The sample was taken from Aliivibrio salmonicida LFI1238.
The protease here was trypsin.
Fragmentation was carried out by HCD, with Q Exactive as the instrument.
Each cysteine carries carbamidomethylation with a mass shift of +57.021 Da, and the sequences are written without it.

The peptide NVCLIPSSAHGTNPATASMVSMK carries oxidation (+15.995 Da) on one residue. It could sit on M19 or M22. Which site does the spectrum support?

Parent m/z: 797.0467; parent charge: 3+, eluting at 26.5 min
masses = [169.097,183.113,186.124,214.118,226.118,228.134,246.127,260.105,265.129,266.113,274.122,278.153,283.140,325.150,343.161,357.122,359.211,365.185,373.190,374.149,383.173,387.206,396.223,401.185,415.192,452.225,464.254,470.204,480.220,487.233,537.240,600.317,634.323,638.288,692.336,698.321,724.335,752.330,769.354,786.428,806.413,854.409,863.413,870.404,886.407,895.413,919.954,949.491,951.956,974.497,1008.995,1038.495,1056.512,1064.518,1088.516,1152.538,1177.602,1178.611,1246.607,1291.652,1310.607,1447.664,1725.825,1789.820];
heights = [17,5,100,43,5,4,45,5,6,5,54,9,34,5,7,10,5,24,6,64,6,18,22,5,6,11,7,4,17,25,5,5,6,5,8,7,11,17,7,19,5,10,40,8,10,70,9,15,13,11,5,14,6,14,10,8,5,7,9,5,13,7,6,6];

Assigned site M19: NVCLIPSSAHGTNPATASM[+15.9949]VSMK. The ion evidence from y2 at 278.153, y3 at 365.185 and y4 at 464.254 matches a modified M19 and not a modification on M22.

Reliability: 99%
Ions assigned: 278.153 -> y2; 365.185 -> y3; 464.254 -> y4; 698.321 -> y6; 769.354 -> y7; 870.404 -> y8; 1038.495 -> y10; 1152.538 -> y11; 1310.607 -> y13; 1447.664 -> y14; 724.335 -> y14^2; 1789.820 -> y18; 895.413 -> y18^2; 951.956 -> y19^2; 1088.516 -> y21^2; 214.118 -> b2; 374.149 -> b3; 487.233 -> b4; 600.317 -> b5; 634.323 -> y6-CH4SO; 752.330 -> y7-NH3; 974.497 -> y10-CH4SO; 1246.607 -> y13-CH4SO; 692.336 -> y14-CH4SO^2; 1725.825 -> y18-CH4SO; 863.413 -> y18-CH4SO^2; 886.407 -> y18-H2O^2; 919.954 -> y19-CH4SO^2; 1056.512 -> y21-CH4SO^2; 357.122 -> b3-NH3; 470.204 -> b4-NH3; 854.409 -> b8-NH3; 186.124 -> a2; 169.097 -> int PA; 246.127 -> int CL-CO; 260.105 -> int VC; 274.122 -> int CL; 283.140 -> int NPA; 343.161 -> int PSSA; 373.190 -> int VCL; 387.206 -> int CLI; 480.220 -> int PSSAH; 537.240 -> int PSSAHG